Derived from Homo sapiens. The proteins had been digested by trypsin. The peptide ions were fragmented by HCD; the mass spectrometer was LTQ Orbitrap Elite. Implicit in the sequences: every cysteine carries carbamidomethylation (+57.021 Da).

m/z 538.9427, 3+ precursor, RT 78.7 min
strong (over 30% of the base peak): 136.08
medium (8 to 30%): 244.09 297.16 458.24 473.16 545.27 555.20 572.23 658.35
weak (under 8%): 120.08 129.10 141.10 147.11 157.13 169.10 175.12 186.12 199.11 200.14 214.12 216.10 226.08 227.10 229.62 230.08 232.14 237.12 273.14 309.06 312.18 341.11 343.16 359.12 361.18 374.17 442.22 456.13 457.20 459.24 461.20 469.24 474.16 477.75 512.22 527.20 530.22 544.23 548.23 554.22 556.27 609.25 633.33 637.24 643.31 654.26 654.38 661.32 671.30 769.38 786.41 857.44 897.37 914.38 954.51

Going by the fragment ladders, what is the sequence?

The precursor appears at m/z 538.9427 with charge 3+; its neutral mass is 1613.806 Da.

With water plus a proton (19.018) as the starting point, the y ladder from the C-terminus reads:
y1 175.12: +156.10 = R
y2 232.14: +57.02 = G
y3 361.18: +129.04 = E
y4 458.24: +97.06 = P
y5 545.27: +87.03 = S
y6 658.35: +113.08 = L/I
y7 786.41: +128.06 = Q
y8 857.44: +71.03 = A
y9 954.51: +97.07 = P
Gap from the last y ion to MH+: 660.30 = a gap, left open

For the b series, read from the N-terminus and start from a proton (1.007):
b2 227.10: +226.09 = possibly E + P
b3 374.17: +147.07 = F
b4 461.20: +87.03 = S
b5 548.23: +87.03 = S
b6 661.32: +113.09 = L/I

Putting the steps together: {226.09}FSSLPAQLSPEGR. This is not a full sequence. Any L could be I.

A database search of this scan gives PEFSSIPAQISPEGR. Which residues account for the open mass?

The gap of 226.09 is PE, calculated 226.095.
Its calculated mass is 1613.805 Da, and the precursor gives 1613.806.

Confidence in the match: near certain
Peak annotations:
imm F	120.08
y1	175.12
a2	199.11
b2	227.10
y4^2	229.62
y2	232.14
y5^2	273.14
int PAQ	297.16
y3	361.18
b3	374.17
y4	458.24
b4	461.20
y9-NH3^2	469.24
y9^2	477.75
b5-H2O	530.22
y5	545.27
b5	548.23
a6	633.33
b6-H2O	643.31
y6	658.35
b6	661.32
y7-NH3	769.38
y7	786.41
y8	857.44
y9	954.51